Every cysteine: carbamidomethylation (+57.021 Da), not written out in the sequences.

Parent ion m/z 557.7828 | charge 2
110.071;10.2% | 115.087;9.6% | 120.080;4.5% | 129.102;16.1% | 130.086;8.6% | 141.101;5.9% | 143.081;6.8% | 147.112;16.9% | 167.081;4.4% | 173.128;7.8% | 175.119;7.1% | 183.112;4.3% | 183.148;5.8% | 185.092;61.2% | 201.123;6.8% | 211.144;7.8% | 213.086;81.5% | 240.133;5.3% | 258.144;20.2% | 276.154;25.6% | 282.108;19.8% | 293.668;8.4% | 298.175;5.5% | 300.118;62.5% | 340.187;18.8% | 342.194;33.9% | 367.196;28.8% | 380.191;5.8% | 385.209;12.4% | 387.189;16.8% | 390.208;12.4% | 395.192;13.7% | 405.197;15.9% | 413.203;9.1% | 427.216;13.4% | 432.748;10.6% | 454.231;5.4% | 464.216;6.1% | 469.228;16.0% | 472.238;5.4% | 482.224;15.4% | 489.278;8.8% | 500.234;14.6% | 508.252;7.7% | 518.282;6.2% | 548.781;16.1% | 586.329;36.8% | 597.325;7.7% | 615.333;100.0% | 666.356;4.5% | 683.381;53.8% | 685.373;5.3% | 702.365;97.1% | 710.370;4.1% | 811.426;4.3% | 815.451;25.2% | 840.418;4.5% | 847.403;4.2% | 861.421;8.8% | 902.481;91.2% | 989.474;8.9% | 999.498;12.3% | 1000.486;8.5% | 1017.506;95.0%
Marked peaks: y1-H2O = 129.102 | y1-NH3 = 130.086 | y1 = 147.112 | int(SL-CO) = 173.128 | int(SL-H2O) = 183.112 | int(PL-CO) = 183.148 | a2 = 185.092 | int(SL) = 201.123 | int(PL) = 211.144 | b2 = 213.086 | y2-H2O = 258.144 | y2 = 276.154 | b3-H2O = 282.108 | int(LSP) = 298.175 | b3 = 300.118 | int(PLE) = 340.187 | a4 = 385.209 | y3-H2O = 387.189 | b4-H2O = 395.192 | y3 = 405.197 | b4 = 413.203 | int(SPLE) = 427.216 | int(PLEE) = 469.228 | a5 = 472.238 | b5-H2O = 482.224 | b5 = 500.234 | y4 = 518.282 | prec-H2O 2+ = 548.781 | y5-H2O = 597.325 | y5 = 615.333 | y6 = 702.365 | b7 = 710.370 | y7 = 815.451 | y8 = 902.481 | y9-H2O = 999.498 | y9-NH3 = 1000.486 | y9 = 1017.506
ID: PDSLSPLEEK (prob. 0.99)
Molecular formula: C48H79N11O19
Protein match: von Willebrand factor C and EGF domain-containing protein (VWCE, Q96DN2)
Residues: 743-752
Protein's organism: Homo sapiens
Residues the ladder does not order: none

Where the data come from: The biological material was derived from Homo sapiens. Fragmentation technique: HCD.